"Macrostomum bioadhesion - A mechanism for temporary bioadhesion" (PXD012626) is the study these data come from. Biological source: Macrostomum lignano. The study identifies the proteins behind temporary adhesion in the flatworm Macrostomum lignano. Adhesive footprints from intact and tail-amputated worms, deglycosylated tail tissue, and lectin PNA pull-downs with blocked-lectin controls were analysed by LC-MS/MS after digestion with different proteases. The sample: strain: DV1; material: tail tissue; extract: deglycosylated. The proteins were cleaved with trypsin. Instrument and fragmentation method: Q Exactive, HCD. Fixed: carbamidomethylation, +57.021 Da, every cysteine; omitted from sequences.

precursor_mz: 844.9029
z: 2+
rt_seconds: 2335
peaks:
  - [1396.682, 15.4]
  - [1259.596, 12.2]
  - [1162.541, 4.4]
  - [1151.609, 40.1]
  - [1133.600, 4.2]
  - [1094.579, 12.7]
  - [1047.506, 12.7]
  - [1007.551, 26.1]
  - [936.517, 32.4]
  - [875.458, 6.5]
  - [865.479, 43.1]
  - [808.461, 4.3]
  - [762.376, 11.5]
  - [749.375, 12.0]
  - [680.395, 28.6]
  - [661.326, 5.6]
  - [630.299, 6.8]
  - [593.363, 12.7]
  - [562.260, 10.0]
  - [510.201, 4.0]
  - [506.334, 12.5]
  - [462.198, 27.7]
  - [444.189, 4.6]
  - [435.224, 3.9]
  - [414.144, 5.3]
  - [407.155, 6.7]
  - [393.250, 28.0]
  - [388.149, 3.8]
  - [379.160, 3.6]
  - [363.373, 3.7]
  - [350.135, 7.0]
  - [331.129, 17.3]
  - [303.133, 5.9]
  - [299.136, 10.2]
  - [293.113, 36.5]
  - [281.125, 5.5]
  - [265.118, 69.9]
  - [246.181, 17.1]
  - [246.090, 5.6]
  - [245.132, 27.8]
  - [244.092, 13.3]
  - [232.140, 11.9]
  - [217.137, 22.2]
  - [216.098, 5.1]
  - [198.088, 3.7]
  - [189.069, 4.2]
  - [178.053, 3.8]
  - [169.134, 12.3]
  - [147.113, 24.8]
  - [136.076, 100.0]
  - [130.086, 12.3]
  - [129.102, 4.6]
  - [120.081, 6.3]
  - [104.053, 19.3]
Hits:
1) YEGGMGSAAGQSSLFVK (confident)
Calculated monoisotopic mass: 1687.7876 Da; Precursor error: +2.2 ppm; Explained intensity: 72%; From protein: Fructose-bisphosphate aldolase (A0A1I8GQU2); Protein positions: 343-359; Taxon: Macrostomum lignano
What each peak is: 104.053 -> imm M, 120.081 -> imm F, 129.102 -> y1-18, 130.086 -> y1-17, 136.076 -> imm Y, 147.113 -> y1, 189.069 -> internal GM, 198.088 -> internal QS-18, 216.098 -> internal QS, 244.092 -> internal EGG, 246.090 -> internal GGM, 246.181 -> y2, 265.118 -> a2, 293.113 -> b2, 303.133 -> internal QSS, 350.135 -> b3, 379.160 -> a4, 393.250 -> y3, 407.155 -> b4, 435.224 -> internal SSLF, 506.334 -> y4, 593.363 -> y5, 661.326 -> y14-18^2, 680.395 -> y6, 808.461 -> y7, 865.479 -> y8, 936.517 -> y9, 1007.551 -> y10, 1094.579 -> y11, 1133.600 -> y12-18, 1151.609 -> y12, 1396.682 -> y15
Looks chimeric with: LMVSPDGDLTVTNDGR [z=2] - 232.140 -> y2, 245.132 -> b2, 562.260 -> y5, 762.376 -> y7, 875.458 -> y8, 1047.506 -> y10, 1162.541 -> y11